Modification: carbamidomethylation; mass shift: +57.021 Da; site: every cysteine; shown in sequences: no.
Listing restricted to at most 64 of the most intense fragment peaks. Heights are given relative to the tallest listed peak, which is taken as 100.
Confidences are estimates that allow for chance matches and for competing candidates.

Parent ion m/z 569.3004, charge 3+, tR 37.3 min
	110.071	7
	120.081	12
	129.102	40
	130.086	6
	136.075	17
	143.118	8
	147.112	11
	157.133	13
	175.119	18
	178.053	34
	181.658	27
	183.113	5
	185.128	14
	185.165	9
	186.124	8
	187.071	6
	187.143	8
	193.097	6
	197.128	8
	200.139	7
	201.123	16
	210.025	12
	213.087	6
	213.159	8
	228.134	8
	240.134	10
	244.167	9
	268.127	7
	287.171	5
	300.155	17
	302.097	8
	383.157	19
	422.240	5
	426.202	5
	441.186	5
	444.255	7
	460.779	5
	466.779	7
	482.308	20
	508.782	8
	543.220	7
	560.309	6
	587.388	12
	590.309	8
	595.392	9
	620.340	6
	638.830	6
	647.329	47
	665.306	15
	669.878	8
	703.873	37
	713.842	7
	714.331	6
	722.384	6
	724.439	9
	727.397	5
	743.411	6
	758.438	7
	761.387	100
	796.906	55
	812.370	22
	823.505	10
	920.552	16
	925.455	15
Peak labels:
mz,ion
175.119,y1
444.255,y8++
508.782,y9++
590.309,y10++
647.329,y11++
703.873,y12++
761.387,y13++
796.906,y14++
185.128,b2
300.155,b3
157.133,a2
136.075,immonium Y
Putative peptide: LADINYEGRLEAVSR
Match probability: 0.99
Elemental formula: C73H120N22O25; Theoretical neutral mass: 1704.8795 Da; Backbone bonds with an ion: 8 of 14; Protein's organism: Mus musculus; Observed mass: 1704.879 Da; Order not shown by the fragments: G8-S14

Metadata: This sample is of Mus musculus origin. Enzyme used for proteolysis: trypsin. Fragmentation was carried out by HCD, with Orbitrap Eclipse as the instrument.